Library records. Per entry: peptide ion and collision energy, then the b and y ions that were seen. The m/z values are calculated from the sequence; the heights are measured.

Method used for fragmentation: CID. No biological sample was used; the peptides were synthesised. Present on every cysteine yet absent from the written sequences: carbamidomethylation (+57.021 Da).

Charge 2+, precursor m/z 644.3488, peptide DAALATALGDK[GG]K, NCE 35
187.071 40 <b2>
258.108 300 <b3>
371.193 240 <b4>
389.251 659 <y2>
423.738 30 <y7++>
442.230 260 <b5>
459.256 20 <y8++>
504.278 200 <y3>
515.798 190 <y9++>
543.277 210 <b6>
551.317 200 <y10++>
561.299 999 <y4>
614.314 220 <b7>
674.383 589 <y5>
727.398 410 <b8>
745.420 440 <y6>
784.420 90 <b9>
846.468 819 <y7>
899.447 270 <b10>
917.505 839 <y8>
1030.589 130 <y9>
1101.626 10 <y10>
1141.585 100 <b11>

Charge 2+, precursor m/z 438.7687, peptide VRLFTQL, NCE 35
132.102 150 <y1>
256.177 160 <b2>
260.160 110 <y2>
309.192 30 <b5++>
361.208 999 <y3>
369.261 60 <b3>
373.221 859 <b6++>
508.277 40 <y4>
516.329 380 <b4>
617.377 320 <b5>
621.361 180 <y5>
745.436 979 <b6>

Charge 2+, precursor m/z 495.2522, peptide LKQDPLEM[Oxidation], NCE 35
166.053 326 <y1>
295.096 560 <y2>
348.208 20 <b6++>
408.180 224 <y3>
412.729 71 <b7++>
438.710 418 <y7++>
485.272 153 <b4>
505.233 20 <y4>
582.325 275 <b5>
695.409 999 <b6>
824.451 866 <b7>
876.413 20 <y7>

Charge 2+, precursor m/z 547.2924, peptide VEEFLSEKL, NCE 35
229.118 420 <b2>
260.197 90 <y2>
358.161 170 <b3>
368.716 30 <y6++>
389.239 90 <y3>
433.237 40 <y7++>
476.271 480 <y4>
481.745 470 <b8++>
497.758 50 <y8++>
505.229 130 <b4>
589.356 240 <y5>
618.313 380 <b5>
705.345 50 <b6>
736.424 350 <y6>
834.388 230 <b7>
865.467 999 <y7>
962.483 250 <b8>
994.509 80 <y8>

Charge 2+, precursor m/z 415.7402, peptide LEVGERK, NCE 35
147.113 20 <y1>
243.134 529 <b2>
294.677 340 <y5++>
303.214 190 <y2>
342.202 70 <b3>
359.198 150 <y6++>
399.224 100 <b4>
432.257 40 <y3>
489.278 420 <y4>
528.266 80 <b5>
588.346 999 <y5>
684.367 40 <b6>
717.389 60 <y6>

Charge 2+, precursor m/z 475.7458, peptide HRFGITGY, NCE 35
182.081 607 <y1>
239.103 291 <y2>
249.632 38 <b4++>
294.167 594 <b2>
306.174 114 <b5++>
340.150 405 <y3>
356.698 961 <b6++>
385.209 923 <b7++>
407.216 13 <y7++>
441.236 114 <b3>
453.234 443 <y4>
498.257 101 <b4>
510.256 38 <y5>
611.341 999 <b5>
657.324 405 <y6>
712.389 228 <b6>
769.410 443 <b7>
813.425 152 <y7>

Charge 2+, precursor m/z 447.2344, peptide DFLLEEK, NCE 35
147.113 10 <y1>
263.103 500 <b2>
276.155 50 <y2>
316.187 20 <y5++>
376.187 270 <b3>
389.721 40 <y6++>
405.198 160 <y3>
489.271 80 <b4>
518.282 559 <y4>
618.313 30 <b5>
631.366 999 <y5>
747.356 20 <b6>

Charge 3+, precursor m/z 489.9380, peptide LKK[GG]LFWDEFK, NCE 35
147.113 20 <y1>
242.186 60 <b2>
242.666 30 <b3++>
269.629 10 <y4++>
294.181 450 <y2>
299.208 250 <b4++>
362.669 230 <y5++>
372.742 639 <b5++>
423.224 140 <y3>
436.203 370 <y6++>
465.782 470 <b6++>
484.324 180 <b3>
523.295 250 <b7++>
538.251 559 <y4>
587.816 749 <b8++>
597.408 290 <b4>
613.814 230 <y8++>
661.351 100 <b9++>
677.861 639 <y9++>
724.330 999 <y5>
744.477 250 <b5>
871.398 310 <y6>
930.556 10 <b6>

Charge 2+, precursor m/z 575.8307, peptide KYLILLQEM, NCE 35
279.101 310 <y2>
405.250 207 <b3>
407.159 448 <y3>
436.784 69 <b7++>
501.305 448 <b8++>
518.334 999 <b4>
520.244 964 <y4>
631.418 689 <b5>
633.328 723 <y5>
744.502 758 <b6>
746.412 241 <y6>
859.496 34 <y7>
872.560 586 <b7>
1001.603 310 <b8>

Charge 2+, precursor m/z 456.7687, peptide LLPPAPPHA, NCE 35
227.175 20 <b2>
343.685 999 <y7++>
412.245 30 <b8++>
421.219 10 <y4>
589.371 10 <b6>
686.424 40 <b7>

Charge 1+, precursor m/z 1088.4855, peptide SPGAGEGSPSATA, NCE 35
556.236 20 <b7>
643.268 10 <b8>
740.321 20 <b9>
827.353 20 <b10>
898.390 60 <b11>
904.401 999 <y11>
999.438 80 <b12>

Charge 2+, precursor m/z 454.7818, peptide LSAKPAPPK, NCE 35
147.113 20 <y1>
201.123 140 <b2>
244.166 230 <y2>
249.158 30 <b5++>
255.158 20 <y5++>
272.160 30 <b3>
319.205 100 <y6++>
333.203 380 <b7++>
341.218 709 <y3>
354.724 300 <y7++>
381.729 280 <b8++>
398.240 869 <y8++>
400.255 130 <b4>
412.255 110 <y4>
497.308 70 <b5>
509.308 999 <y5>
568.345 519 <b6>
637.403 190 <y6>
665.398 350 <b7>
708.440 480 <y7>
762.451 40 <b8>
795.472 130 <y8>

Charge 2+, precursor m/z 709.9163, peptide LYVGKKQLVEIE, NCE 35
261.145 180 <y2>
277.155 569 <b2>
376.223 130 <b3>
390.187 60 <y3>
409.250 10 <b7++>
433.245 50 <b4>
465.792 80 <b8++>
489.255 170 <y4>
493.798 20 <y8++>
515.326 150 <b9++>
522.308 150 <y9++>
561.340 90 <b5>
571.843 539 <y10++>
579.848 649 <b10++>
602.340 30 <y5>
636.390 809 <b11++>
653.374 200 <y11++>
689.434 90 <b6>
730.398 30 <y6>
817.493 140 <b7>
858.493 230 <y7>
930.577 400 <b8>
986.588 90 <y8>
1029.646 999 <b9>
1043.609 460 <y9>
1142.678 230 <y10>
1158.688 410 <b10>
1271.772 20 <b11>

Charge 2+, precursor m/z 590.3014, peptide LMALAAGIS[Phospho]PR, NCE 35
175.119 30 <y1>
245.132 160 <b2>
272.172 420 <y2>
316.169 180 <b3>
340.660 30 <y6++>
376.179 150 <y7++>
429.253 260 <b4>
432.721 140 <y8++>
439.170 689 <y3>
468.239 320 <y9++>
500.290 430 <b5>
533.759 999 <y10++>
552.254 370 <y4>
571.327 889 <b6>
609.276 829 <y5>
628.349 350 <b7>
680.313 919 <y6>
741.433 529 <b8>
751.350 549 <y7>
864.434 170 <y8>
908.431 90 <b9>
935.471 569 <y9>
1005.484 30 <b10>